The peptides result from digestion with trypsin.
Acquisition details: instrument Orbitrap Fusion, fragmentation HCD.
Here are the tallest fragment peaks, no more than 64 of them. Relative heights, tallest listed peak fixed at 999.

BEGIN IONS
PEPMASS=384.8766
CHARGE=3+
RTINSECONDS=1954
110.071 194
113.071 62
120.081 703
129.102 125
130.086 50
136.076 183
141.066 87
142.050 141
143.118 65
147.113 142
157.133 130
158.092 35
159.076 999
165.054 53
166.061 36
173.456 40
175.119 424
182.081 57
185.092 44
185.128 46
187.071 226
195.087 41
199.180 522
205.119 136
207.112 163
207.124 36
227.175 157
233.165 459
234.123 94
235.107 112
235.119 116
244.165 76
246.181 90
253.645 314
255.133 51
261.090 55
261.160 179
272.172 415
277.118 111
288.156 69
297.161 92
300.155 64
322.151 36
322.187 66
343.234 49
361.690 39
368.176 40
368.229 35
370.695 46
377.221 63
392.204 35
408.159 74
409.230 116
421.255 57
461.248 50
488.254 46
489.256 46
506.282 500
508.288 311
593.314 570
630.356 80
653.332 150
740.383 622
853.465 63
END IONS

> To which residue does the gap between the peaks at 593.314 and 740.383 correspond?
The observed gap, 147.069, agrees with the residue mass of phenylalanine (F), 147.068.

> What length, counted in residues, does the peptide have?
Residue count: 10.

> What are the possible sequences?
N[+0.9840]AIIFSPHPR, almost certain, 98%

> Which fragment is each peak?
175.119 [y1]; 272.172 [y2]; 409.230 [y3]; 205.119 [y3++]; 506.282 [y4]; 253.645 [y4++]; 593.314 [y5]; 297.161 [y5++]; 740.383 [y6]; 370.695 [y6++]; 853.465 [y7]; 187.071 [b2]; 300.155 [b3]; 158.092 [y1-NH3]; 392.204 [y3-NH3]; 489.256 [y4-NH3]; 288.156 [y5-H2O++]; 361.690 [y6-H2O++]; 159.076 [a2]; 157.133 [int AI-CO]; 185.092 [int SP]; 185.128 [int AI]; 199.180 [int II-CO]; 207.112 [int FS-CO]; 207.124 [int PH-CO]; 227.175 [int II]; 233.165 [int IF-CO]; 235.107 [int FS]; 235.119 [int PH]; 261.160 [int IF]; 322.151 [int SPH]; 110.071 [H immonium]; 120.081 [F immonium]

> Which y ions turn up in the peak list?
y1, y2, y3, y4, y5, y6 and y7.

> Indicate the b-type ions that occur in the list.
b2 and b3.

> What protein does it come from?
Bifunctional aldehyde-alcohol dehydrogenase AdhE (adhE, P0A9Q8), residues 132 to 141.